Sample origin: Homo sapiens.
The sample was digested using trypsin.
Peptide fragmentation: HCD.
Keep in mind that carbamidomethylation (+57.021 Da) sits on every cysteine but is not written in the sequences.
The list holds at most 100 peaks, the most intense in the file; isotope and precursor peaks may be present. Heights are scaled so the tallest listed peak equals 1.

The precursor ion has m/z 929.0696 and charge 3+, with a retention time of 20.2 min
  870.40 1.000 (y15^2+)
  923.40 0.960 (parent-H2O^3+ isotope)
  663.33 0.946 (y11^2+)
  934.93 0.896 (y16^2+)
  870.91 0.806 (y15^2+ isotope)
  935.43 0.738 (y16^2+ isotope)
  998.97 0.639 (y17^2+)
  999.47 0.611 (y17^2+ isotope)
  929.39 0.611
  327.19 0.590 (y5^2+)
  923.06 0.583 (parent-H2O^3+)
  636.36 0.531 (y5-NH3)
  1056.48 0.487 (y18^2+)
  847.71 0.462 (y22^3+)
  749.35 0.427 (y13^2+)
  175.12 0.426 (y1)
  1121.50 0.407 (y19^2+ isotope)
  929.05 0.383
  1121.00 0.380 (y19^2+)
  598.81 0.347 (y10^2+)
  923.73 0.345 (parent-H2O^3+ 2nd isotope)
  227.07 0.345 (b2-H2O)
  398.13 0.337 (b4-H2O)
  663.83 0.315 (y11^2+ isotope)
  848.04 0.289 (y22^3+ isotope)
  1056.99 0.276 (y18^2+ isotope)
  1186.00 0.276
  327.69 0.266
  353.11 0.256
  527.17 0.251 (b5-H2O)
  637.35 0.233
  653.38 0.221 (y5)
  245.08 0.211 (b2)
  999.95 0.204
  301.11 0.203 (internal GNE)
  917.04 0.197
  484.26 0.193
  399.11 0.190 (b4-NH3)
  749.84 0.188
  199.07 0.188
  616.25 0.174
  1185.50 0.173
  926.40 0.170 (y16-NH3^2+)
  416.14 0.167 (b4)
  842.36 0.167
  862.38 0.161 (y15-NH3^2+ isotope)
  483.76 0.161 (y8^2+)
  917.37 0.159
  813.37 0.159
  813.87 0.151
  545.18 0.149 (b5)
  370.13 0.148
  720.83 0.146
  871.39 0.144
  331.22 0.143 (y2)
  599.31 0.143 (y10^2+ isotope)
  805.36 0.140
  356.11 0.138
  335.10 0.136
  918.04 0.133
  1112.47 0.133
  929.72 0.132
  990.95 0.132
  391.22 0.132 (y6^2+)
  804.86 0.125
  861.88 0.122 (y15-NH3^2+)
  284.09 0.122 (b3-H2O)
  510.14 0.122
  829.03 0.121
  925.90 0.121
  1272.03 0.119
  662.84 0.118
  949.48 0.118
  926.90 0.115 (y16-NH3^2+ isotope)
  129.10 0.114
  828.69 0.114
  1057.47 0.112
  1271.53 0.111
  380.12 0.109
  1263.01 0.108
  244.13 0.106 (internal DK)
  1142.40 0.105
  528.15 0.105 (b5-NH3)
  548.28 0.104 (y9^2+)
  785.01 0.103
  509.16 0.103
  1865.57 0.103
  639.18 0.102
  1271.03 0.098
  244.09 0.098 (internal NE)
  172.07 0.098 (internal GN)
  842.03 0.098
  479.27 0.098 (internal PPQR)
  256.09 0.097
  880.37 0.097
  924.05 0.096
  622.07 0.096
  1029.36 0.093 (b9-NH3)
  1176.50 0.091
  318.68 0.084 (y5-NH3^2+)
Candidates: {"EDGNEEDKENQGDETQ[Deamidated]GQQPPQRR": "likely, 65%", "EDGNEEDKENQGDETQGQ[Deamidated]QPPQRR": "long shot, 15%", "EDGNEEDKENQGDETQGQQ[Deamidated]PPQRR": "long shot, 15%"}
Positional isomers that this scan does not fully resolve.
Source protein: Y-box-binding protein 1 (YBX1, P67809)
Measured neutral mass: 2784.187 Da